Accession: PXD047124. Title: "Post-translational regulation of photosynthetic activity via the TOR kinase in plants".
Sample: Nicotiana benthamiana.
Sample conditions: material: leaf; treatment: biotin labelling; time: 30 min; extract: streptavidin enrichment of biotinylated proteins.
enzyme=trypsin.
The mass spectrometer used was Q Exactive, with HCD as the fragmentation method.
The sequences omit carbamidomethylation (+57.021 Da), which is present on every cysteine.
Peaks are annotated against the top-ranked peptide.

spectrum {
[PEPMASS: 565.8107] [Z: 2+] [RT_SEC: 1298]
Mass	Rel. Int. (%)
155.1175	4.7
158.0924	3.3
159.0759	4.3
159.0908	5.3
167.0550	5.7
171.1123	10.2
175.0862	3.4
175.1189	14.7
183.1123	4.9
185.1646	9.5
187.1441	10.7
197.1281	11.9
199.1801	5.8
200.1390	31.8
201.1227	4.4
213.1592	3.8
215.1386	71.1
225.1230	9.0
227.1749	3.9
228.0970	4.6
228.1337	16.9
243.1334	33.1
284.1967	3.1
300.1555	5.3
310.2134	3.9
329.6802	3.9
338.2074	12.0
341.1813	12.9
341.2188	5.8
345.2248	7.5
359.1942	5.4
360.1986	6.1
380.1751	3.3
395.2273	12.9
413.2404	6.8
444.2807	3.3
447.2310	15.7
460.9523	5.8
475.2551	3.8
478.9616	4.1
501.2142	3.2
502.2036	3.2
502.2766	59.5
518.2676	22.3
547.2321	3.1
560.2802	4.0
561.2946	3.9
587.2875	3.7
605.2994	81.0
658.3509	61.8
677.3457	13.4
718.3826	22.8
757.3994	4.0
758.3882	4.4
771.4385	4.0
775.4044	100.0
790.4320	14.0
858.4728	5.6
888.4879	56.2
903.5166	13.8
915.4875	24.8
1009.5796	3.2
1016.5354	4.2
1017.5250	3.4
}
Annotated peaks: {"y1 +R": 175.1189, "y3 +AN": 360.1986, "y4 +S": 447.2310, "y5 +A": 518.2676, "y6 +S": 605.2994, "y7 +L": 718.3826, "y8 +G": 775.4044, "y9 +I": 888.4879, "b2 +EI": 243.1334, "b4 +IG": 413.2404, "y1-NH3": 158.0924, "y6-H2O": 587.2875, "y8-H2O": 757.3994, "b2-H2O": 225.1230, "b3-H2O": 338.2074, "b4-H2O": 395.2273, "a2": 215.1386, "internal SA": 159.0759, "internal IG": 171.1123, "internal LS-H2O": 183.1123, "internal II-CO": 199.1801, "internal LS": 201.1227, "internal II": 227.1749, "internal IIG": 284.1967, "internal LSAS": 359.1942}
Proposed sequence: EIIGLSASANR
ID confidence: 0.99
Other candidates: n/a
Error: -2.0 ppm | Matched intensity: 57% | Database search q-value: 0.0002 | Observed mass: 1129.607 Da | Residues the ladder does not order: E1-I2, A9-N10
Looks chimeric with: NIIIATGSDVK, charge 2, m/z 565.83; its peaks: b2 228.1337, b3 341.2188, y7 677.3457, y8 790.4320, y9 903.5166